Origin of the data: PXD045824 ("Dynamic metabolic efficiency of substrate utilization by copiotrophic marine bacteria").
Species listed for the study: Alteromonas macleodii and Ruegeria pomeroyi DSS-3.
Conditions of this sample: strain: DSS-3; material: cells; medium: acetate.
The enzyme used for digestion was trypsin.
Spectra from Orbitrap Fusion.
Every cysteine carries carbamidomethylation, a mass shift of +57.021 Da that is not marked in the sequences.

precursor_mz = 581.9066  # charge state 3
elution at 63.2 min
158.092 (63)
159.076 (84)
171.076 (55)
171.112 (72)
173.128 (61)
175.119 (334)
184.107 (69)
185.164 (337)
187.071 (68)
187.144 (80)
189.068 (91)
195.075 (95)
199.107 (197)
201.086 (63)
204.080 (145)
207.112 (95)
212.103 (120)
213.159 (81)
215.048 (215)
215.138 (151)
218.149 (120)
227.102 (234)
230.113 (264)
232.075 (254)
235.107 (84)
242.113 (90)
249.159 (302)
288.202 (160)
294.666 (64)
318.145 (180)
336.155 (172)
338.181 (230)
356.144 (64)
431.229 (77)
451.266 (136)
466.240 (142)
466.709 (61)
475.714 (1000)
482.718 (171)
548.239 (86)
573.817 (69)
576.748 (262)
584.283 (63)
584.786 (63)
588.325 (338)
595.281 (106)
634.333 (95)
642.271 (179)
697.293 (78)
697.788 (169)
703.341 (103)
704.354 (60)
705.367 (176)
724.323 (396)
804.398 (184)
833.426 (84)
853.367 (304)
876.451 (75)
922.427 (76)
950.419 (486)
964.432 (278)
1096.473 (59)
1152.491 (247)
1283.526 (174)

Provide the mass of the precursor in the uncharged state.
By the relation M = (m/z − 1.00728) × 3, M is 1742.698 Da.

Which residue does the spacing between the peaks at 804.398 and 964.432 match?
Gap: 160.034 | Match: cysteine (C) with carbamidomethylation | Residue mass: 160.031

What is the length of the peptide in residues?
14 amino acid residues.

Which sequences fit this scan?
ACTQMGMCTDHIYR
How sure: 99%

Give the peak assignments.
175.12 is y1, 338.18 is y2, 451.27 is y3, 588.33 is y4, 294.67 is y4++, 804.40 is y6, 964.43 is y7, 482.72 is y7++, 548.24 is y8++, 1152.49 is y9, 576.75 is y9++, 1283.53 is y10, 642.27 is y10++, 232.08 is b2, 158.09 is y1-NH3, 697.29 is y11-H2O++, 697.79 is y11-NH3++, 204.08 is a2
Apparently also in the isolation window: LVPEEESGFR [z=2] - 213.16 is b2, 466.24 is y4, 595.28 is y5, 724.32 is y6, 853.37 is y7, 950.42 is y8